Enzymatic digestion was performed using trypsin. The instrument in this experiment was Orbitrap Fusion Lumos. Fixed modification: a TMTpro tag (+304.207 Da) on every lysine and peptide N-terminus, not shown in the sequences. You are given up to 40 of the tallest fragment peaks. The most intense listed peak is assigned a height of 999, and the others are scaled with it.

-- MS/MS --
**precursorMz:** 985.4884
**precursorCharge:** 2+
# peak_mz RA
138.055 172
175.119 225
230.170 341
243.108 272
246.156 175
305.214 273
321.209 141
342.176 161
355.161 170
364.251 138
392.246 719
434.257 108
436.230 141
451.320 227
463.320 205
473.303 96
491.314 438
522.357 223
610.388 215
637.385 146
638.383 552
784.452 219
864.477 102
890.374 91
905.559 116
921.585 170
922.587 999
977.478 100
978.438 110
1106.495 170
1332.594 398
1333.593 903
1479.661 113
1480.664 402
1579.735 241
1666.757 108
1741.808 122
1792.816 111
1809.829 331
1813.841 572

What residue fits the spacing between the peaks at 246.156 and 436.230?
It works out to 190.074, which fits tryptophan (W) with oxidation to kynurenine (residue mass 190.074).

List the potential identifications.
  SVFPEQANNNEW[Trp->Kynurenin]AR: fairly confident

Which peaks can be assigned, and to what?
392.246 b1, 638.383 b3, 491.314 b2, 1332.594 y11, 305.214 intact tag, 175.119 y1, 610.388 a3, 463.320 a2, 246.156 y2, 1106.495 y9, 355.161 int PEQ, 436.230 y3, 364.251 a1, 1479.661 y12, 978.438 y8, 864.477 b5, 473.303 b2-18, 890.374 y7-17

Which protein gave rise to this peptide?
26S proteasome non-ATPase regulatory subunit 3 (Psmd3, P14685), residues 270 to 283.

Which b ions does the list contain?
b1, b2, b3 and b5.